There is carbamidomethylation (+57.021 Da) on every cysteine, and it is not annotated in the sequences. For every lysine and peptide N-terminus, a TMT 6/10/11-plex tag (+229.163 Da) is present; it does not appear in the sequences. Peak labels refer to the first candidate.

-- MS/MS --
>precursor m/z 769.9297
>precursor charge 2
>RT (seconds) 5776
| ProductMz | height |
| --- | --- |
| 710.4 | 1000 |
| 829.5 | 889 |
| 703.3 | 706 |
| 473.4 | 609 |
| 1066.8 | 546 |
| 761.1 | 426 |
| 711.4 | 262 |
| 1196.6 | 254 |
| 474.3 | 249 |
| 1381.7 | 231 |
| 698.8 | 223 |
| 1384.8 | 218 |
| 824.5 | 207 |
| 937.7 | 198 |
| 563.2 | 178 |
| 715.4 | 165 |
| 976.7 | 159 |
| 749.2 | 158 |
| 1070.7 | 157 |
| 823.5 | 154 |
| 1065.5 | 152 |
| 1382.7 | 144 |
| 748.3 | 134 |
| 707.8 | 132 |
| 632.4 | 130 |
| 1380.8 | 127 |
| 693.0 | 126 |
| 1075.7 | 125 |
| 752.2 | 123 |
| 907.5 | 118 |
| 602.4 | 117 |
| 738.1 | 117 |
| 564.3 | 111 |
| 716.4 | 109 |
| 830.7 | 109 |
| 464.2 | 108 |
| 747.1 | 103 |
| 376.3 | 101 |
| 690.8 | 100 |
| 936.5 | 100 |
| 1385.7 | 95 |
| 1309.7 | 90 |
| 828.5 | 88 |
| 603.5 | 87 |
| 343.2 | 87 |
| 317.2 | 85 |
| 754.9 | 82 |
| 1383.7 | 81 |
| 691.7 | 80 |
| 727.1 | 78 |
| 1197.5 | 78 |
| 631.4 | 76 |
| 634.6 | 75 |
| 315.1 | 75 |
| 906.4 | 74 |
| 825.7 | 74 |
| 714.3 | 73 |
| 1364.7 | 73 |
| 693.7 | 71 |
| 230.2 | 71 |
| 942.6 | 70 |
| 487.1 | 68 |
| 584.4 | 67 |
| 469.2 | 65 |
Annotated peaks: 710.4 [y5], 1196.6 [y10], 343.2 [b1 +L], 487.1 [b3 +GS], 714.3 [b5 +LN], 829.5 [b6 +D], 942.6 [b7 +L], 1070.7 [b8 +Q], 1364.7 [b10 +FF], 315.1 [a1], 761.1 [p-H2O²⁺], 711.4 [y5 iso1], 830.7 [b6 iso1], 1197.5 [y10 iso1]
Best match: LGSLNDLQFFR
Probability: 0.99
Elemental formula: C68[13C]4H112N17[15N]O19; Theoretical neutral mass: 1537.8456 Da; Precursor error: -0.5 ppm; Bond coverage: 7 of 10; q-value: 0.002; Protein: Zinc-alpha-2-glycoprotein (AZGP1, P25311); Taxon: Homo sapiens

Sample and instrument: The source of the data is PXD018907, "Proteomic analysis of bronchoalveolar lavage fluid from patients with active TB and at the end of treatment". The specimen is from Homo sapiens. The sample: material: bronchoalveolar lavage fluid supernatant; mixed groups: active TB pretreatment and end of treatment in one TMT set; extract: albumin and IgG depleted, C18 StageTip fractionated peptides; fraction: fraction 9. The sample was digested using trypsin. Instrument: Orbitrap Fusion Lumos; fragmentation: CID. Fragments were measured at unit resolution, so match them within 0.5 m/z.